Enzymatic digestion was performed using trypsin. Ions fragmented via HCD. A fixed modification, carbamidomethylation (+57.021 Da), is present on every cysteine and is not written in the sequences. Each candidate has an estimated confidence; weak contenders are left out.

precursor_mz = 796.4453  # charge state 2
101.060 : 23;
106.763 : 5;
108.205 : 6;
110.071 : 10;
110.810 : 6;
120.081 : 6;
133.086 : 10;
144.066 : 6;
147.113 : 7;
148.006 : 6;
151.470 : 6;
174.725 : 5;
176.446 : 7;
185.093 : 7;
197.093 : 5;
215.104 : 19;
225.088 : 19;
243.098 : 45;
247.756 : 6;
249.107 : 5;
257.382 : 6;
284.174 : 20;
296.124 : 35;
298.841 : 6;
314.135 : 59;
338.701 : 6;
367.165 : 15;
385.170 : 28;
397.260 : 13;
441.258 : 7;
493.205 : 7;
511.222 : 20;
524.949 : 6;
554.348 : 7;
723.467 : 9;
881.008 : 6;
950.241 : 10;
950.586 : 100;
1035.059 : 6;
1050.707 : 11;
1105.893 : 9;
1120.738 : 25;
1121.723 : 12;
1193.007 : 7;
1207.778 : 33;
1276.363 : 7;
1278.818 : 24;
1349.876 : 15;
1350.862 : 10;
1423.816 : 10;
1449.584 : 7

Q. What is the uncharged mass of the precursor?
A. Subtract 1.00728 from the m/z and multiply the result by 2: 1590.876 Da.

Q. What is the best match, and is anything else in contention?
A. (+42.01)-EAAASGLPLMVIIHK
Probability correct: 0.99

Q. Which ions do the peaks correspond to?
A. 950.59 -> y8, 314.14 -> b3, 243.10 -> b2, 296.12 -> b3-H2O, 385.17 -> b4, 284.17 -> y2, 225.09 -> b2-H2O, 215.10 -> a2, 367.17 -> b4-H2O, 397.26 -> y3, 110.07 -> immonium H, 147.11 -> y1, 144.07 -> a1